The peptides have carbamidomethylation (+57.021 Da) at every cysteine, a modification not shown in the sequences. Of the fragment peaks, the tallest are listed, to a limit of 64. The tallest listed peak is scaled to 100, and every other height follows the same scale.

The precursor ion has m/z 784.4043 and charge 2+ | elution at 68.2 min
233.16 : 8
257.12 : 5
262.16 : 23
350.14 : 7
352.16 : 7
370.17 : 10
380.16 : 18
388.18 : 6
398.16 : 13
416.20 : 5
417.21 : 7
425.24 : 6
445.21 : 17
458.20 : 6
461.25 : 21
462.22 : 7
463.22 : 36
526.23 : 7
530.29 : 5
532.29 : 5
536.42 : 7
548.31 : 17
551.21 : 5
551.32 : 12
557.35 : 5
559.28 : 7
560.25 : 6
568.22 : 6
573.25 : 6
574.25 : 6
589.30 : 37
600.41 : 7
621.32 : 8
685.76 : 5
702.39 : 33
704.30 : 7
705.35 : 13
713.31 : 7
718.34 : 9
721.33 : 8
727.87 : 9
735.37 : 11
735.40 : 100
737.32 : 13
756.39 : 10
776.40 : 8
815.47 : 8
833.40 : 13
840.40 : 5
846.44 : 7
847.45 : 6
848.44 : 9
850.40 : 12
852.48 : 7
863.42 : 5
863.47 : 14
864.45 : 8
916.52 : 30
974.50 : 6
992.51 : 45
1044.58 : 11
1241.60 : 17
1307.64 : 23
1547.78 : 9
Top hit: LFSDIEQPSYIQK
Posterior probability: 0.99
Not ruled out: none
Elemental formula: C72H110N16O23; Calculated monoisotopic mass: 1566.7930 Da; Intensity explained: 43%; Bond coverage: 7 of 12; Protein: CRAL-TRIO domain-containing protein C365.01 (SPBC365.01, Q9UUC2); Location: 19-31; Organism: Schizosaccharomyces pombe; Observed mass: 1566.794 Da; Residues whose order the peaks leave open: S3-D4, P8-S9, Y10-K13
Matched peaks: 735.40 = y6, 992.51 = y8, 589.30 = PSYIQ internal, 463.22 = b4, 1307.64 = y11, 445.21 = b4-18, 863.47 = y7, 833.40 = b7, 705.35 = b6, 551.32 = y4, 727.87 = y12^2, 233.16 = a2, 621.32 = y5-17, 846.44 = y7-17, 350.14 = FSD internal, 974.50 = y8-18

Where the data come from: Sample source (organism): Schizosaccharomyces pombe 927. Conditions of this sample: material: mitochondria; extract: anti-cMyc immunoprecipitate. Proteins were subjected to digestion with trypsin. The measurements were made on timsTOF Pro.